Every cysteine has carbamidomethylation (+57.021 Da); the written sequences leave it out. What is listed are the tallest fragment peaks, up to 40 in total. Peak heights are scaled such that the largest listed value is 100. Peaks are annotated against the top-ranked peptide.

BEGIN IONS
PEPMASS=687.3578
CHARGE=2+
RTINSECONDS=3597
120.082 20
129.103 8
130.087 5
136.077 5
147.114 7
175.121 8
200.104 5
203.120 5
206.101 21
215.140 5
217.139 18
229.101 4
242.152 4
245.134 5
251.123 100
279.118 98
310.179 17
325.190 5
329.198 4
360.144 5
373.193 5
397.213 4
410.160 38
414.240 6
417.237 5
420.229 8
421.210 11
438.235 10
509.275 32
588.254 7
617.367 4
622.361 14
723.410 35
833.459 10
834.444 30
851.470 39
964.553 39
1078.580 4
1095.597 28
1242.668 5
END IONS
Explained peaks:
120.082	imm. F
129.103	y1-H2O
130.087	y1-NH3
136.077	imm. Y
147.114	y1
200.104	int AQ
215.140	int TI
217.139	int MI-CO
242.152	int IQ
245.134	int MI
251.123	a2
279.118	b2
310.179	y2
373.193	int MIQ
410.160	b3
414.240	int QTIA
417.237	y7-H2O^2
420.229	y3-H2O
421.210	y3-NH3
438.235	y3
509.275	y4
622.361	y5
723.410	y6
833.459	y7-H2O
834.444	y7-NH3
851.470	y7
964.553	y8
1095.597	y9
1242.668	y10
Top candidate: MFMIQTIAQYK, probability 0.99
Mods: none; Calculated monoisotopic mass: 1372.6883 Da; Precursor mass error: +9.3 ppm; Bonds covered: 10 of 10; Protein: Tyrosine-protein phosphatase non-receptor type 14 (PTPN14, Q15678); Residues: 1161-1171; Species: Homo sapiens; Observed mass: 1372.701 Da; Order taken from the database: none

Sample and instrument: Source species: Homo sapiens. Proteins were proteolysed with trypsin. For these spectra the fragmentation method was HCD.